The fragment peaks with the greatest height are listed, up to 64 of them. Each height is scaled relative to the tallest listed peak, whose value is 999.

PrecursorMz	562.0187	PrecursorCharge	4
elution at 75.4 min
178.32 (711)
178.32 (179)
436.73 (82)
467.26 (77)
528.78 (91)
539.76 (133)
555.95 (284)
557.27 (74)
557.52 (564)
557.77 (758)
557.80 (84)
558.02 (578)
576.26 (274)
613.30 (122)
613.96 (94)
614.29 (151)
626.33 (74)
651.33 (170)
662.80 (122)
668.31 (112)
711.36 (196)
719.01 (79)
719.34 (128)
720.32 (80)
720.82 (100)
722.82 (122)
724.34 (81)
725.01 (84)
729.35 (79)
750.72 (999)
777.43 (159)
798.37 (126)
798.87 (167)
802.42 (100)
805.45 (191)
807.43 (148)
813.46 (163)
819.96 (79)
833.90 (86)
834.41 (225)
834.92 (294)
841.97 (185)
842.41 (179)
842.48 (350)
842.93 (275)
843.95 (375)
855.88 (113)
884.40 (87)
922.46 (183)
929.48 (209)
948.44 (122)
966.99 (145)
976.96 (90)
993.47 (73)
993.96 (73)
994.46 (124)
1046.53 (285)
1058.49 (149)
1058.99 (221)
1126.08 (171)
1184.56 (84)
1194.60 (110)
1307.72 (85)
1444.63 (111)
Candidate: EIYIDRDDFMEEPPKGYK (50%); alternatively ELYIDRDDFMEEPPKGYK (50%)
I/L variants: identical fragment masses.
Precursor neutral mass: 2244.046 Da
Explained peaks (best match): 557.77 -> prec-NH3++++ | 558.02 -> prec-NH3++++ isotope | 557.52 -> prec-H2O++++ | 576.26 -> y14+++ | 1058.99 -> c17++ isotope | 929.48 -> y8-H2O | 922.46 -> c7 | 651.33 -> c5 | 798.87 -> z13++ isotope | 614.29 -> y15+++ isotope | 1058.49 -> c17++ | 807.43 -> c6 | 539.76 -> y9++ | 798.37 -> z13++ | 994.46 -> z16++ isotope | 613.30 -> y10++ | 662.80 -> z11++ | 722.82 -> c11++ | 948.44 -> c15++ | 855.88 -> z14++ | 668.31 -> y16+++ | 1444.63 -> c11 | 720.82 -> z12++ isotope | 802.42 -> z7 | 613.96 -> y15+++ | 976.96 -> c16++ | 884.40 -> c14++ | 1184.56 -> c9 | 720.32 -> z12++ | 993.96 -> z16++

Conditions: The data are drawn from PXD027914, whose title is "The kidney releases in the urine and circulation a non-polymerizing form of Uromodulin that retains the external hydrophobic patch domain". Conditions of this sample: organism: Homo sapiens; method: Orbitrap Fusion Lumos, trypsin digest, EThcD. Digest: trypsin. The technique used to fragment the peptides was EThcD.